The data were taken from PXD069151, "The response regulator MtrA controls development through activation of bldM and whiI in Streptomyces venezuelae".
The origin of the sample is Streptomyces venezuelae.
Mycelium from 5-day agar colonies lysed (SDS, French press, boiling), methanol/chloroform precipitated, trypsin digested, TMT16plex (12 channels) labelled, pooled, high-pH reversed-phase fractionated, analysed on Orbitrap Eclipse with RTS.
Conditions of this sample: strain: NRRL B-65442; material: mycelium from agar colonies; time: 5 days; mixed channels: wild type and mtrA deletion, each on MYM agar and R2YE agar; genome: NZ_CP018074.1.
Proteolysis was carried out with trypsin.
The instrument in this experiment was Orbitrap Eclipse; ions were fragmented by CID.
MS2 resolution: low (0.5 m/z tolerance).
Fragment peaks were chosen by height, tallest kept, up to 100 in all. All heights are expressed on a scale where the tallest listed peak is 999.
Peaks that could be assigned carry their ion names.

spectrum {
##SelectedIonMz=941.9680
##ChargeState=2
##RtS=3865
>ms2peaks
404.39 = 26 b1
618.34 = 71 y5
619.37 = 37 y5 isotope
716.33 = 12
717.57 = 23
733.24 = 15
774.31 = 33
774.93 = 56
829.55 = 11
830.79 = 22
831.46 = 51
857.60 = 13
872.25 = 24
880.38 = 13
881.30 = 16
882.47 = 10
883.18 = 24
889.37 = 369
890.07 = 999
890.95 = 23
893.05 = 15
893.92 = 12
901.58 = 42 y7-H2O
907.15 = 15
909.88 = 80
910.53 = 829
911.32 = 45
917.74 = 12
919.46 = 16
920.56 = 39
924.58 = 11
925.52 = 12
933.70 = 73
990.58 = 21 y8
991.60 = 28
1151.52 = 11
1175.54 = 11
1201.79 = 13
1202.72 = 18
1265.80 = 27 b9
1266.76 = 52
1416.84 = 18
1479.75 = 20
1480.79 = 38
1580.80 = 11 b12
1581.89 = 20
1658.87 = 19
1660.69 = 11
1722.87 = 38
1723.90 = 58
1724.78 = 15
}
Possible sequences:
- [+304.2071]-VGTM[+15.9949]ALAWDGEEQR 90%
Mods: a TMTpro tag on the N-terminus and oxidation on M4
Elemental formula: C74[13C]7H128N20[15N]2O27S
Calculated mass: 1881.9216 Da
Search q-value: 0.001
Order not fixed by the main ion series: G2-L6, A7-D9, G10-E12, Q13-R14